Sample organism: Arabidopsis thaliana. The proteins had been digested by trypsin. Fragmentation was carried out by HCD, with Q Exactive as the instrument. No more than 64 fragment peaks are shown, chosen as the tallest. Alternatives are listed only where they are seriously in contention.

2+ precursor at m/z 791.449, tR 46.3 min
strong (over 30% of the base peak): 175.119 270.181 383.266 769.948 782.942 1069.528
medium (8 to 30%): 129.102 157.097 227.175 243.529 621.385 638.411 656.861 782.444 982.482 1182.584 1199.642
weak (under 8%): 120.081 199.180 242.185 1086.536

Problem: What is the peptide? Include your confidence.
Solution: [Carbamyl]-LILISSNC[Carbamidomethyl]PPLRR
Estimated probability: 90%

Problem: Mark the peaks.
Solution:
y1+ +R 175.119
y5+ 638.411
y10+ 1199.642
y11++ +L 656.861
b1+ +[Carbamyl]-L 157.097
b2+ +I 270.181
b3+ +L 383.266
y5-NH3+ 621.385
y8-NH3+ 982.482
y9-NH3+ 1069.528
a1+ 129.102
a2+ 242.185
prec-H2O++ 782.444
prec-NH3++ 782.942
int IL-CO 199.180
int IL 227.175

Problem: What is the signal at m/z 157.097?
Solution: For m/z 157.097, the assignment is b1+: the first residue (L), charge 1+.